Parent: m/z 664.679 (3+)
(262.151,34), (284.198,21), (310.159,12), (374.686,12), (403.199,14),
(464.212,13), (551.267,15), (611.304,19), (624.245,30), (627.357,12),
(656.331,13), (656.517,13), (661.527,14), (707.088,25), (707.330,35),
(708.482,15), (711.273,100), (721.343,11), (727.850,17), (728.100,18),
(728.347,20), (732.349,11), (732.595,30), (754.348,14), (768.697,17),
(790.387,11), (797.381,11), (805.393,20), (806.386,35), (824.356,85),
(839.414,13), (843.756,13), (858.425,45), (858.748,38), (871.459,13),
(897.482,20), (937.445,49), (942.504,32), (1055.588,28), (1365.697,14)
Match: ALVAGQSPFAIILSC[Carbamidomethyl]SDSR, high
Mods: carbamidomethylation on C15
Chemical formula: C86H142N24O28S
Monoisotopic mass: 1991.0146 Da
Bond coverage: 10 of 18
Precursor neutral mass: 1991.015 Da
Residues the ladder does not order: A1-V3, A4-S7, P8-F9, S16-D17, S18-R19
Interpreted peaks: 711.273 y6, 824.356 y7, 937.445 y8, 262.151 y2, 942.504 b10, 624.245 y5, 1055.588 b11, 284.198 b3, 1365.697 y12, 403.199 int. SPFA, 871.459 b9, 464.212 y4, 627.357 b7

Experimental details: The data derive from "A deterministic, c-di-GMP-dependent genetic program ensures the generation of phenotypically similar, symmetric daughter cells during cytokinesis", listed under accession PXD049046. Material from Myxococcus xanthus was analysed. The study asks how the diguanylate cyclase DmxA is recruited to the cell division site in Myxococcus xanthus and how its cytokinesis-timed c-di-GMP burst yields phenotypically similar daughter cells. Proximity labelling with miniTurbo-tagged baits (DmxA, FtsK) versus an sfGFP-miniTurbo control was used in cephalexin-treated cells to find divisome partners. The sample: material: cells; treatment: biotin 100 µM and cephalexin 35 µg/ml; time: 4 h; medium: 1% CTT liquid medium; extract: streptavidin enrichment of biotinylated proteins, on-bead tryptic digest. The proteins had been digested by trypsin. Spectra were acquired by HCD fragmentation; the instrument was Orbitrap Exploris 480.